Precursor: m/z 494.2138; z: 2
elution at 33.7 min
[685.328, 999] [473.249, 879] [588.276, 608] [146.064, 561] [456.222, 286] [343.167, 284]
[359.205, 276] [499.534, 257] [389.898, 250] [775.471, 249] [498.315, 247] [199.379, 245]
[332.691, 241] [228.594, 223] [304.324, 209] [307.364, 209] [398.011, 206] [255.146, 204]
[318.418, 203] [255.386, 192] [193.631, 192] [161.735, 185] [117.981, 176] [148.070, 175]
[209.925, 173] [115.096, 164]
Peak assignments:
- 359.21: y3
- 473.25: y4
- 588.28: y5
- 685.33: y6
- 343.17: y6++
- 255.15: y2-NH3
- 456.22: y4-NH3
- 146.06: a1
Peptide call: (+42.01)-MEPDNSPR
Chance of being right: 0.98
Mods: acetylation on the N-terminus
Formula: C39H62N12O16S
Error: +0.3 ppm
Intensity explained: 52%
Bond coverage: 4 of 7
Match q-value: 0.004
Protein's organism: Mus musculus
Observed mass: 986.413 Da

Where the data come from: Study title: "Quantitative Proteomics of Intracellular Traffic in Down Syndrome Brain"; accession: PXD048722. Sample source (organism): Mus musculus. Experimental condition: strain: Ts65Dn x B6C3F1 offspring; material: cerebral cortex synaptic fraction; extract: Triton-insoluble synaptic fraction. The protease here was trypsin. Measurements were performed with Orbitrap Fusion as the instrument.